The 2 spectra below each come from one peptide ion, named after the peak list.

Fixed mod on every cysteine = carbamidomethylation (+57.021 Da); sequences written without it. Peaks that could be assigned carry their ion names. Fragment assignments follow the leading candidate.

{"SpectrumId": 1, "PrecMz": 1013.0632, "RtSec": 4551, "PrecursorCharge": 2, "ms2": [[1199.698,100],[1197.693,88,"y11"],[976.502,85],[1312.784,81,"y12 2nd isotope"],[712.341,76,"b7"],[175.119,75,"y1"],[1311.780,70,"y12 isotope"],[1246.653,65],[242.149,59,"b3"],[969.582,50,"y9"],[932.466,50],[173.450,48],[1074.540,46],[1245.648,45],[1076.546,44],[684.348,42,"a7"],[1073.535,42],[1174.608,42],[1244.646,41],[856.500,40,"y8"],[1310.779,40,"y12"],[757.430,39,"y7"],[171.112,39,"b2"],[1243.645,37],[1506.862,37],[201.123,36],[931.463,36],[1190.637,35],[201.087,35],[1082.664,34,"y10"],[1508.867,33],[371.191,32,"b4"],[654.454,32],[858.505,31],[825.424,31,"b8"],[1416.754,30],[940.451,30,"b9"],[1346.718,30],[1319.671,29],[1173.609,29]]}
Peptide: AVAEFGHIDILVNNAGLIR as its M+3 isotope
Assignment confidence: confident, 99%
Other contenders: n/a
Monoisotopic mass: 2021.1058 Da

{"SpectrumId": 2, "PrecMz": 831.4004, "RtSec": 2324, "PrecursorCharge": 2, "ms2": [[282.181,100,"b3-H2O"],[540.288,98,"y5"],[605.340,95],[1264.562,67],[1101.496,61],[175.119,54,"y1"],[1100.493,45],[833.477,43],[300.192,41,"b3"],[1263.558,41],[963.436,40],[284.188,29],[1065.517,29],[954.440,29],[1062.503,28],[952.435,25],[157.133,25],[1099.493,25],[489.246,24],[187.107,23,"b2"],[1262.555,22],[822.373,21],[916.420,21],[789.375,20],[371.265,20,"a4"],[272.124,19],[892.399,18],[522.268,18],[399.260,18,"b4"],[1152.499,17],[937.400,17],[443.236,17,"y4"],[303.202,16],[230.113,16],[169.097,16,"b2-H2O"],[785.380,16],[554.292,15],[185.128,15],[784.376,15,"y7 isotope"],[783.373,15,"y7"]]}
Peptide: VSLVYGQ[Deamidated]MNEPPGNR
Assignment confidence: fairly confident, 85%
Other contenders: n/a
Monoisotopic mass: 1660.7879 Da

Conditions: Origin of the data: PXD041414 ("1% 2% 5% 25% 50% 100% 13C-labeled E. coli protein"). Organism: Escherichia coli. The protein sample was treated with trypsin for digestion. The measurements used Orbitrap Fusion as the mass spectrometer and HCD for fragmentation.